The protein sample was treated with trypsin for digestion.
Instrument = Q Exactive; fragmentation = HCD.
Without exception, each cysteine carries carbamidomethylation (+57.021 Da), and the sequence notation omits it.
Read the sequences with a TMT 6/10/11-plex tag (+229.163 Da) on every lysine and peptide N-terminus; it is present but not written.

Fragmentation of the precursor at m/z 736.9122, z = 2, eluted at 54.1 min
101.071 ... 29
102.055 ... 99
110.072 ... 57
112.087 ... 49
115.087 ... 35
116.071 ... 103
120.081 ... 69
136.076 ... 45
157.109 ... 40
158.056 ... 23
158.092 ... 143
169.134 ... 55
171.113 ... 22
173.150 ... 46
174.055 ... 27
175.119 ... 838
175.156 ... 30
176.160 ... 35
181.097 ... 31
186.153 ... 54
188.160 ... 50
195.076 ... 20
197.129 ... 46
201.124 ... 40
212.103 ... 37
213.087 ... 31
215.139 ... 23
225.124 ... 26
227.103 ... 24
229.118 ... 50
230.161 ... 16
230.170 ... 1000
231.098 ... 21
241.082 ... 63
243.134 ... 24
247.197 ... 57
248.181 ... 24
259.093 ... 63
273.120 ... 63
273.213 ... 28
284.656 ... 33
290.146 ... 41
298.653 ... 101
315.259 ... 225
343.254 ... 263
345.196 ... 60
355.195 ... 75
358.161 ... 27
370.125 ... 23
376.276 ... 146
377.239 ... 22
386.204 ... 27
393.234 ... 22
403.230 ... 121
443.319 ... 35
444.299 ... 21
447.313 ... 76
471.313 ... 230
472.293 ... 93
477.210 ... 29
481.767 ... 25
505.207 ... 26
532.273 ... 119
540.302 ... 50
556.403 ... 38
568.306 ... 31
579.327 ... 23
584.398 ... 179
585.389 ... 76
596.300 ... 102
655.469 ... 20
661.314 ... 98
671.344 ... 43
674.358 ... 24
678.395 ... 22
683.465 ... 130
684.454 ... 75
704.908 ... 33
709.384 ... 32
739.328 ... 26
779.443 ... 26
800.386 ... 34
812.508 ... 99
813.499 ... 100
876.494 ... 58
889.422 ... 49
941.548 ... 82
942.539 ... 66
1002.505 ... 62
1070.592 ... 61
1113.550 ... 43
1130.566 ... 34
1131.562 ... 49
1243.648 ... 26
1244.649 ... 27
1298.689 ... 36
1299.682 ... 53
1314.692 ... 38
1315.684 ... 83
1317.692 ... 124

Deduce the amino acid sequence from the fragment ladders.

Precursor m/z 736.9122 at 2+ works out to 1471.810 Da neutral mass.

Starting from water plus a proton (19.018), the y series reads from the C-terminus:
y1 175.119: +156.101 = R
y2 290.146: +115.027 = D
y3 403.230: +113.084 = L/I
y4 532.273: +129.043 = E
y5 661.314: +129.041 = E
y7 889.422: +228.108 = a mass that would fit D + L/I, or E + V, or M + P
y8 1002.505: +113.083 = L/I
y9 1130.566: +128.061 = Q
Beyond the last y ion, up to the whole peptide (MH+): 342.25 = L/I with the terminal +229.16

We read the b series from the N-terminus, starting from a proton (1.007):
b1 343.254: +342.247 = L/I with the terminal +229.16
b2 471.313: +128.059 = Q
b3 584.398: +113.085 = L/I
b4 683.465: +99.067 = V
b5 812.508: +129.043 = E
b6 941.548: +129.040 = E
b7 1070.592: +129.044 = E
What is left from the last b ion to MH+ less water: 384.21 = unidentified residues

Answer: the peptide is IQLVEEELDR, with calculated mass 1471.809 Da. The ladders do not distinguish L from I.

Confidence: 99%
Assignments: y1 +R (175.119) | y2 +D (290.146) | y3 +L (403.230) | y4 +E (532.273) | y5 +E (661.314) | y7 +VE (889.422) | y8 +L (1002.505) | y9 +Q (1130.566) | b1 +I (343.254) | b2 +Q (471.313) | b3 +L (584.398) | b4 +V (683.465) | b5 +E (812.508) | b6 +E (941.548) | b7 +E (1070.592) | y1-H2O (157.109) | y1-NH3 (158.092) | y2-NH3 (273.120) | y3-NH3 (386.204) | y9-NH3 (1113.550) | a1 (315.259) | a2 (443.319) | a3 (556.403) | a4 (655.469) | int VE-CO (201.124) | int EL-CO (215.139) | int EL-H2O (225.124) | int VE (229.118) | int EE-CO (231.098) | int EE-H2O (241.082) | int EL (243.134) | int EE (259.093) | int VEE (358.161) | immonium Q (101.071) | immonium E (102.055) | immonium R-NH3 (112.087) | intact tag (230.170)